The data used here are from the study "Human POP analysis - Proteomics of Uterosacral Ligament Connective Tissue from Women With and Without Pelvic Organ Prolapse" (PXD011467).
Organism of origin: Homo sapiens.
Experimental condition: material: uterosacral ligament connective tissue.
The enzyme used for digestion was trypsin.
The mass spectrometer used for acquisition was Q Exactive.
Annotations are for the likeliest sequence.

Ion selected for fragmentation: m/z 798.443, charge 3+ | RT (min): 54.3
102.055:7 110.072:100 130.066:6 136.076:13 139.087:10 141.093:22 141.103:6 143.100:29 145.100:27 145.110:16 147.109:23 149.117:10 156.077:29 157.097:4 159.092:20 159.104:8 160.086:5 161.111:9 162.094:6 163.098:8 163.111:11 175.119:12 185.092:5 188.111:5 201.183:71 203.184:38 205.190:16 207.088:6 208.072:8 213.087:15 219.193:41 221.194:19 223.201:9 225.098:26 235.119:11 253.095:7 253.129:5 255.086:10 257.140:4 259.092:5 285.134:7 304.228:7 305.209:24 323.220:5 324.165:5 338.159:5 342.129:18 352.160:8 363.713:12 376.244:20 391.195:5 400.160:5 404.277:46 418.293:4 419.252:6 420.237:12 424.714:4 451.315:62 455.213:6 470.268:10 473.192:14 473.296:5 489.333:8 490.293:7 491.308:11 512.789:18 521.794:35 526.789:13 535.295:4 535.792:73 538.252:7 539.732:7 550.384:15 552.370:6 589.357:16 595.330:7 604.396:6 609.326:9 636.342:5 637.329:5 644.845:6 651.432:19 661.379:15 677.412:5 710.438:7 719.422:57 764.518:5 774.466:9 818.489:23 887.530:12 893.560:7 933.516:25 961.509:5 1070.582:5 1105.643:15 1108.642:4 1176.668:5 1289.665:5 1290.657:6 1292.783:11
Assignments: Imm-E at 102.055, Imm-H at 110.072, internal PDE at 342.129, internal VN[+0.9840]H at 352.160, internal N[+0.9840]HF at 400.160, b1 at 404.277, y1 at 451.315, internal PDEL at 455.213, b2-H2O at 473.296, b2 at 491.308, b7-H2O^2 at 526.789, b7^2 at 535.792, y2 at 550.384, b3 at 604.396, b8^2 at 609.326, b9^2 at 644.845, y3 at 651.432, b4 at 719.422, y4 at 764.518, b5 at 818.489, y5 at 893.560, b6 at 933.516, b7 at 1070.582, y7 at 1105.643, y8 at 1176.668
Ranked matches:
1) [+304.2054]-VSLDVN[+0.9840]HFAPDELTVK[+304.2054]: secure, 99%
Modifications: an iTRAQ 8-plex tag on the N-terminus, deamidation on N6 and an iTRAQ 8-plex tag on K16
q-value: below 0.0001
From protein: Heat shock protein beta-1 (HSPB1, P04792)
Location: 97-112
Measured neutral mass: 2392.307 Da
Order not shown by the fragments: P10-D11